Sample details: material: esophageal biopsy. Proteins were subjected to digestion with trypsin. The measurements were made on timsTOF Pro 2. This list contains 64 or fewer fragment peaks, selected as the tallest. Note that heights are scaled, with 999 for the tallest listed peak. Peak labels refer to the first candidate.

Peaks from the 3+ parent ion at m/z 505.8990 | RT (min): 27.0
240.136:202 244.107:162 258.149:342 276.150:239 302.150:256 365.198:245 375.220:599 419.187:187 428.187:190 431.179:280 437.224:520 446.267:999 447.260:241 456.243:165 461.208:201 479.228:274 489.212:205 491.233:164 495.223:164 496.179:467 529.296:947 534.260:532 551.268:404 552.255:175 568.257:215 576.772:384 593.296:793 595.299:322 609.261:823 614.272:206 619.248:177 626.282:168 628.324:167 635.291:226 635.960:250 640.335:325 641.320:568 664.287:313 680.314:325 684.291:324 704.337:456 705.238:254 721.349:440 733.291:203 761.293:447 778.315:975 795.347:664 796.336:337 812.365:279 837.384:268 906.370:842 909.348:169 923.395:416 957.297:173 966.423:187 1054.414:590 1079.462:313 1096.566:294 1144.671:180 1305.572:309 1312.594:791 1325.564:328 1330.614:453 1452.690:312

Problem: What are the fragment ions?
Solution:
- y2 +EK, 276.150
- y3 +V, 375.220
- y4 +A, 446.267
- y5 +M(ox), 593.296
- y6 +Q, 721.349
- y9 +NED, 1079.462
- b3 +WLH, 437.224
- b4 +N, 551.268
- b5 +E, 680.314
- b6 +D, 795.347
- b7 +Q, 923.395
- y2-H2O, 258.149
- y5-CH4SO, 529.296
- y6-NH3, 704.337
- y11-NH3, 1312.594
- b6-NH3, 778.315
- b7-NH3, 906.370
- b11-CH4SO, 1305.572
- internal HNED, 496.179

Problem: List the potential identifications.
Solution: WLHNEDQM(ox)AVEK
P(correct): 99%
Alternatives: none

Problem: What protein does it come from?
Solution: Transaldolase (TALDO1, P37837), residues 296 to 307.

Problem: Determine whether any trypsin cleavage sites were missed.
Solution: No, none.

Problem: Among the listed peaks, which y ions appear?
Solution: y2, y3, y4, y5, y6 and y9.